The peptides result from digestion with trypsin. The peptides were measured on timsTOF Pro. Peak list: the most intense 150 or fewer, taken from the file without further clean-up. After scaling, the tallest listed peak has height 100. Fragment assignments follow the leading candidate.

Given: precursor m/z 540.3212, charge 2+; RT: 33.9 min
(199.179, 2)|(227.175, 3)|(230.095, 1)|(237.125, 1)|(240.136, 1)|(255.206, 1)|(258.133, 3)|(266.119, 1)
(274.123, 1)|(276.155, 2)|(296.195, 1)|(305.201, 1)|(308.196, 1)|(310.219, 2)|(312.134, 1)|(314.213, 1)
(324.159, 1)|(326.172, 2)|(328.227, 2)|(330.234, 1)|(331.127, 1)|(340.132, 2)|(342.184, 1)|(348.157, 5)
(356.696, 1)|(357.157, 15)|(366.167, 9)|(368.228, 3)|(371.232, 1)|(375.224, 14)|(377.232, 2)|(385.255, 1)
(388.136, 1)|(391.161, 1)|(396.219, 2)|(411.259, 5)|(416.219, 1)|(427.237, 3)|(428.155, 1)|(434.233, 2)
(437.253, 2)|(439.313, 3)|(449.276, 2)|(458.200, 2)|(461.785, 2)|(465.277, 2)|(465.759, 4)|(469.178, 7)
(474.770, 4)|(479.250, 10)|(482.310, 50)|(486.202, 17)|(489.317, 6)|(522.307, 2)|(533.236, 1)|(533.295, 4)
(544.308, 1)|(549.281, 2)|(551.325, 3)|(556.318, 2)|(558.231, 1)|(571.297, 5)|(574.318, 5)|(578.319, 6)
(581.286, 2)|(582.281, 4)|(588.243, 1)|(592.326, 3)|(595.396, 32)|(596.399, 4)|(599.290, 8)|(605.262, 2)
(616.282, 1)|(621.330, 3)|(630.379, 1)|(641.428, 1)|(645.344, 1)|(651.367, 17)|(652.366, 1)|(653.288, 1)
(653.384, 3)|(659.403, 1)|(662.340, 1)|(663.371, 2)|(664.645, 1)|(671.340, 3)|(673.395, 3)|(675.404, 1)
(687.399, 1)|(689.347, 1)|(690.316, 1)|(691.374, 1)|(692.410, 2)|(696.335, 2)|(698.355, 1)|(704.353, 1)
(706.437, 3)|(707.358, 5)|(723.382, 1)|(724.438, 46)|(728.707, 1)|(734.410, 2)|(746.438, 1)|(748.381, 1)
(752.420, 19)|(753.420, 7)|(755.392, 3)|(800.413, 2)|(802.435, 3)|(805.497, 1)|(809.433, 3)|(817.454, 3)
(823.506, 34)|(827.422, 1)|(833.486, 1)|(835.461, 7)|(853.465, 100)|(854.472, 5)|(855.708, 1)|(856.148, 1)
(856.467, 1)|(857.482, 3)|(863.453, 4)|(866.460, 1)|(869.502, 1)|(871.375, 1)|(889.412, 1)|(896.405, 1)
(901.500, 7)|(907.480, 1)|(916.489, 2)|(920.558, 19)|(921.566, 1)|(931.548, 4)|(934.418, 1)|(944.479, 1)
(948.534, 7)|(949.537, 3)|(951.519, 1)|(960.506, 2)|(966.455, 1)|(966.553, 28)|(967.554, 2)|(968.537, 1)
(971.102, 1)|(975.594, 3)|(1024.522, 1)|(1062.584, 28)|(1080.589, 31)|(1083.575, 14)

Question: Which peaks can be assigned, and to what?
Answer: 276.155 = y2, 375.224 = y3, 651.367 = y5, 752.420 = y6, 853.465 = y7, 427.237 = y7^2+, 966.553 = y8, 227.175 = b2, 328.227 = b3, 734.410 = y6-18, 835.461 = y7-18, 948.534 = y8-18, 474.770 = y8-18^2+, 411.259 = b4-18, 574.318 = b5-18, 687.399 = b6-18, 199.179 = a2, 348.157 = TTY-18 internal, 366.167 = TTY internal, 479.250 = LTTY internal, 652.366 = y5 isotope, 753.420 = y6 isotope, 854.472 = y7 isotope, 949.537 = y8-18 isotope, 967.554 = y8 isotope

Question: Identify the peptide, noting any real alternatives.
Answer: {"ILTTYLVEK": "very strong"}